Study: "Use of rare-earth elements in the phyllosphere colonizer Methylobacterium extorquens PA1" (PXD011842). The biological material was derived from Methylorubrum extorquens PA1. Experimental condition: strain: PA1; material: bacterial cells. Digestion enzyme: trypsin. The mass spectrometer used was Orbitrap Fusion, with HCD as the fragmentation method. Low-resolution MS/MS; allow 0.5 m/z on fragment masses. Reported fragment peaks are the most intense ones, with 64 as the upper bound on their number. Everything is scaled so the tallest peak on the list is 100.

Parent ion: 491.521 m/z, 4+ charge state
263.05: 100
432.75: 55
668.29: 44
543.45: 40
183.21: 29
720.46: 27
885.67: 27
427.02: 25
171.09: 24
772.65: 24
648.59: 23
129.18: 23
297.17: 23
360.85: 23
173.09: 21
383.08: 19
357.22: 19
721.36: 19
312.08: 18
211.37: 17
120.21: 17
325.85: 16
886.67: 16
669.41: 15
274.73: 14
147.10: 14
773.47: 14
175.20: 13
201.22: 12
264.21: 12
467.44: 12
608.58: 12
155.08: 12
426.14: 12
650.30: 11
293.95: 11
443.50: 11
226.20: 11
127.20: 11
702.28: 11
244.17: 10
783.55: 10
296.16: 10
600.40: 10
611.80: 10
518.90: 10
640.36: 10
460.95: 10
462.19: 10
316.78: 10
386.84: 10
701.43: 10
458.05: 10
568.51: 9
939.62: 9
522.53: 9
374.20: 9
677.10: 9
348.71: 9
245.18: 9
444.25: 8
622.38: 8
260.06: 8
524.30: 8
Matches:
1. GTHGGGSGGPITVLADKTPLK, confident, 99%
Modified residues: none
Elemental formula: C85H143N25O28
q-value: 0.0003
From protein: SPOR domain-containing protein (TK0001_2310, A0A2N9ANN9)
Position in protein: 185-205
Organism: Methylorubrum extorquens
Precursor neutral mass: 1962.055 Da
Residues whose order the peaks leave open: G1-H3, S7-G8, P10-I11, T12-V13, D16-T18
Matched peaks: 129.18 -> y1-18; 147.10 -> y1; 260.06 -> y2; 296.16 -> b3; 357.22 -> y3; 432.75 -> y12^3; 443.50 -> y8^2; 467.44 -> b6; 543.45 -> y10^2; 648.59 -> y12^2; 650.30 -> b9-18; 668.29 -> b9; 669.41 -> b9 isotope; 677.10 -> y13^2; 701.43 -> y6; 772.65 -> y7; 773.47 -> y7 isotope; 885.67 -> y8; 886.67 -> y8 isotope